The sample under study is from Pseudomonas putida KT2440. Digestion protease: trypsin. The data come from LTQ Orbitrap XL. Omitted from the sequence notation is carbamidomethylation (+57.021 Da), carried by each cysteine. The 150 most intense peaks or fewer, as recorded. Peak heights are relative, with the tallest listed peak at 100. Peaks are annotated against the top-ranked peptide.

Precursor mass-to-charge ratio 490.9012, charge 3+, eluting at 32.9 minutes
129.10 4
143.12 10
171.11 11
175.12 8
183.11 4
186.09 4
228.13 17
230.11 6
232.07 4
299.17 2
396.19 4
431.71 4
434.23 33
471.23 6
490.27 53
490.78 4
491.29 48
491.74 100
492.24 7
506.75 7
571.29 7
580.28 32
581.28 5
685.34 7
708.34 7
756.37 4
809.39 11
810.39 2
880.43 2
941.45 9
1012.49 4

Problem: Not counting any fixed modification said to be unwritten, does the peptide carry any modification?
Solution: None to report.

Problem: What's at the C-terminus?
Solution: Arginine (R).

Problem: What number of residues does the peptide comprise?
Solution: 15 residues long.

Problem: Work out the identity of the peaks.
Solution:
* 175.12 = y1+ +R
* 571.29 = y5+
* 685.34 = y6+ +N
* 756.37 = y7+ +A
* 941.45 = y10+ +GGA
* 471.23 = y10++
* 1012.49 = y11+ +A
* 506.75 = y11++
* 228.13 = b2+ +LN
* 299.17 = b3+ +A
* 396.19 = y3-NH3+
* 186.09 = internal NA
* 232.07 = internal AC

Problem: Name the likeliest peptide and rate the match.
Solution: LNACAGGAANSAHTR
Chance of being right: 99%

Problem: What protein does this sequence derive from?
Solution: Peptidase M15A C-terminal domain-containing protein (PP_5455, A0A140FW05), residues 112 to 126.

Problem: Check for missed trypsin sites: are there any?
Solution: None.